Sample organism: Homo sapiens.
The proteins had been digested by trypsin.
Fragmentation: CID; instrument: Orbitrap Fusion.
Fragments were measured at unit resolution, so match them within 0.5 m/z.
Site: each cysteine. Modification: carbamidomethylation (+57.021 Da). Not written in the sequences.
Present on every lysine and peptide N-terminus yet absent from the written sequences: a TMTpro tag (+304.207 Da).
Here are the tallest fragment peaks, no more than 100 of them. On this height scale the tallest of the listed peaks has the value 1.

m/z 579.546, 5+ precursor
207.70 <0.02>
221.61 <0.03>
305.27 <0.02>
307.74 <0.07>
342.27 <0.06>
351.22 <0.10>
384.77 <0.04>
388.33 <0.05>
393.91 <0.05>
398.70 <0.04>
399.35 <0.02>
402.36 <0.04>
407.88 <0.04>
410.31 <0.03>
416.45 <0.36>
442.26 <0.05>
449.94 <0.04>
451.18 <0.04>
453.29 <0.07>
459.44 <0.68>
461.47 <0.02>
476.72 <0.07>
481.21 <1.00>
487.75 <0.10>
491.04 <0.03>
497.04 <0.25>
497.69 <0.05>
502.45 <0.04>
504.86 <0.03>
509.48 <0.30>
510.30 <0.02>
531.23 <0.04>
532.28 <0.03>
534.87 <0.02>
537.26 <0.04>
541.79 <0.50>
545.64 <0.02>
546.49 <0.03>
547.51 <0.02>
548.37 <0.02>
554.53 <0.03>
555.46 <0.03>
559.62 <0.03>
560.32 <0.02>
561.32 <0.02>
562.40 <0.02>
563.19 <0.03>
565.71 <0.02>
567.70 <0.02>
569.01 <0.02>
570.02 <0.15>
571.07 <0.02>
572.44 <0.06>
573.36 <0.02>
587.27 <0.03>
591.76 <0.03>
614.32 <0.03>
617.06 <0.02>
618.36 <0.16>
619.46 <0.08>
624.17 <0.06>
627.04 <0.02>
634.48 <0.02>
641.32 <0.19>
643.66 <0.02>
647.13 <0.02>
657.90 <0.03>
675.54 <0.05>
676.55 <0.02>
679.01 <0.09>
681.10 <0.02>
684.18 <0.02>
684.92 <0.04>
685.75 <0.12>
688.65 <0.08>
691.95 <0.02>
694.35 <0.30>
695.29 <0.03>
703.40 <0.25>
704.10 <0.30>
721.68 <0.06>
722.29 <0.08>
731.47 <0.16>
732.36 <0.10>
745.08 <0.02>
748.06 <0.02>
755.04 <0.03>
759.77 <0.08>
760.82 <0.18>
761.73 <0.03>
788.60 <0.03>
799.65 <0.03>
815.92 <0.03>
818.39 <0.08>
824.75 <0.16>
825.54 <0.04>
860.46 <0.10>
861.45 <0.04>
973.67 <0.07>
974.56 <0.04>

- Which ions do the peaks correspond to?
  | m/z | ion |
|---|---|
| 402.36 | y3 +LNR |
| 531.23 | y4 +E |
| 618.36 | y5 +S |
| 731.47 | y6 +I |
| 860.46 | y7 +E |
| 973.67 | y8 +I |
| 487.75 | y8^2+ |
| 703.40 | y9^2+ +K |
| 824.75 | y11^2+ +EI |
| 760.82 | y14^3+ +SLK |
| 442.26 | b1 +H |
| 614.32 | b3 +GD |
| 351.22 | b4^2+ +S |
| 497.04 | b8^3+ |
| 641.32 | b9^3+ +K |
| 679.01 | b10^3+ +I |
| 481.21 | b2-H2O |
| 694.35 | y12^3+ or y9-H2O^2+ |
| 759.77 | b12^3+ or y10^2+ |
| 619.46 | y5 isotope |
| 861.45 | y7 isotope |
| 974.56 | y8 isotope |

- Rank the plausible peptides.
  HGDSLKEIKIEISELNR 99%

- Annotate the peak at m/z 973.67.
  m/z 973.67, ion y8, the last 8 residues (IEISELNR), charge 1+.

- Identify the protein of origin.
  Keratin, type II cytoskeletal 2 epidermal (KRT2, P35908), residues 385 to 401.

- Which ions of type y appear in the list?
  y3, y4, y5, y6, y7, y8, y9, y11 and y14.